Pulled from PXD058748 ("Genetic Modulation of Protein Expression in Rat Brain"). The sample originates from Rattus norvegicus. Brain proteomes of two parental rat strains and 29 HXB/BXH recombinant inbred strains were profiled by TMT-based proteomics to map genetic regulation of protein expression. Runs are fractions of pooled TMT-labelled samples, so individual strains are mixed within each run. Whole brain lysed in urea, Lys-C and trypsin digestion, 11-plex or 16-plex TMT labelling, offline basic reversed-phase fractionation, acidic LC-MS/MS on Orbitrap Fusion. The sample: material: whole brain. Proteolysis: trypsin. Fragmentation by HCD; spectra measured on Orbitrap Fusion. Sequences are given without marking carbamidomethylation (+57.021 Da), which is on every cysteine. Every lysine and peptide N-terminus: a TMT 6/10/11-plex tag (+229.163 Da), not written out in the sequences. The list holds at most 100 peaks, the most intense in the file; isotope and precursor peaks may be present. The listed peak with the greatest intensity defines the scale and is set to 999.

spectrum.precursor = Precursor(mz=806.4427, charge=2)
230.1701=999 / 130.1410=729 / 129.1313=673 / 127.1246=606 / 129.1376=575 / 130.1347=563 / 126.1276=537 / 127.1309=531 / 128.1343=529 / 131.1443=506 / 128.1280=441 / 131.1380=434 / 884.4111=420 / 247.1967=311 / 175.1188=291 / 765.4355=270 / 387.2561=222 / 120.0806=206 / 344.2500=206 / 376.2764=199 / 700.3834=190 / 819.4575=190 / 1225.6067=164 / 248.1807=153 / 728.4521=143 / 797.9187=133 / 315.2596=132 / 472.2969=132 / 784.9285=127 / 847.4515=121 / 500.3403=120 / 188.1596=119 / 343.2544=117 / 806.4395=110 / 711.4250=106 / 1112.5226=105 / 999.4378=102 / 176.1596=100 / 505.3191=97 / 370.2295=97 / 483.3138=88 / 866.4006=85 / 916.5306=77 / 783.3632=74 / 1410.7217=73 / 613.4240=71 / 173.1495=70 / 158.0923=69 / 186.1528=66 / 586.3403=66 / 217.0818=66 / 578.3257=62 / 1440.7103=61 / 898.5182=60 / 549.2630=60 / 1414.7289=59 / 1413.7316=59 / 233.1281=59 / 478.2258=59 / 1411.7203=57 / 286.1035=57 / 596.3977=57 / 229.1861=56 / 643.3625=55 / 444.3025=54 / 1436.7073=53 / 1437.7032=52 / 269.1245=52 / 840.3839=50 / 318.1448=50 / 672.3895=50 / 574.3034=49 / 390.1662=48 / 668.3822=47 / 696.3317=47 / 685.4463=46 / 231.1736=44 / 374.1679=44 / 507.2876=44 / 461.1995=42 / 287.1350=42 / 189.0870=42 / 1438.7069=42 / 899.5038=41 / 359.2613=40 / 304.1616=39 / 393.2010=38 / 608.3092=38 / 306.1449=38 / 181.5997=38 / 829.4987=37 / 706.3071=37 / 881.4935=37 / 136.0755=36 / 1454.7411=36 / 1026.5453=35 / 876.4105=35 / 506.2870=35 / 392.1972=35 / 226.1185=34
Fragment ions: tag ion (230.1701), tag reporter (130.1410), tag reporter (129.1313), tag reporter (127.1246), tag reporter (129.1376), tag reporter (130.1347), tag reporter (126.1276), tag reporter (127.1309), tag reporter (128.1343), tag reporter (131.1443), tag reporter (128.1280), tag reporter (131.1380), y4 (765.4355), imm. F (120.0806), y1 (376.2764), b5 (700.3834), a6 (819.4575), a1 (315.2596), b2 (472.2969), b6 (847.4515), b1 (343.2544), precursor++ (806.4395), y2 (505.3191), b3 (586.3403), b4 (643.3625), a2 (444.3025), a5 (672.3895), internal PYE (390.1662), y3 (668.3822), tag ion iso1 (231.1736), imm. Y (136.0755), y7 (1026.5453)
Candidates, best first:
1) LENGGFPYEK (confidence 99%)
Modifications: only the fixed ones
Molecular formula: C69[13C]8H116N14[15N]2O21
Precursor error: -0.1 ppm
Backbone bonds with an ion: 9 of 9
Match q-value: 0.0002
From protein: Migration and invasion enhancer 1 (Mien1, D3ZSU7)
Taxon: Rattus norvegicus
Observed mass: 1610.871 Da